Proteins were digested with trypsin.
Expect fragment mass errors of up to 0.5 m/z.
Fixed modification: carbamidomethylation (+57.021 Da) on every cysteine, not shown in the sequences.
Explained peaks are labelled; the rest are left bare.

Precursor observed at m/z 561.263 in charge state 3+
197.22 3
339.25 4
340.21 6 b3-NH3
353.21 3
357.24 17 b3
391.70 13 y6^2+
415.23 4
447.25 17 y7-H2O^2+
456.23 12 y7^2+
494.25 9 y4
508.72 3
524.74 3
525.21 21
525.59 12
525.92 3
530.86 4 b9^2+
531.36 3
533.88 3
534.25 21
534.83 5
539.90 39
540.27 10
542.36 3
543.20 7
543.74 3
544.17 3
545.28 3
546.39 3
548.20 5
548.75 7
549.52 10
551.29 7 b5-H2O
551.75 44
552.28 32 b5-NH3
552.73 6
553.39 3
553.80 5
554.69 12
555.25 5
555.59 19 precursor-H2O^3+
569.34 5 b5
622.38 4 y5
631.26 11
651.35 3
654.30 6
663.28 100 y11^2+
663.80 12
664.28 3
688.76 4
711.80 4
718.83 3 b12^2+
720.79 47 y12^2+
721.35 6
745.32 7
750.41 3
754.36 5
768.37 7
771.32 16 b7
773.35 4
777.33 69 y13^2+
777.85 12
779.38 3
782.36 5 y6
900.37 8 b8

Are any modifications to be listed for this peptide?
Yes, it has oxidation on M12.

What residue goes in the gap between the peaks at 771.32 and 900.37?
The separation is 129.05, consistent with glutamate (E) at residue mass 129.04.

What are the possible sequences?
  KLDPDSDECKTM[Oxidation]VK	99%

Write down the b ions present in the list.
b3, b5, b7, b8, b9 and b12.

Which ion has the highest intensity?
The peak at m/z 663.28 is y11^2+: the last 11 residues (PDSDECKTMVK), charge 2+.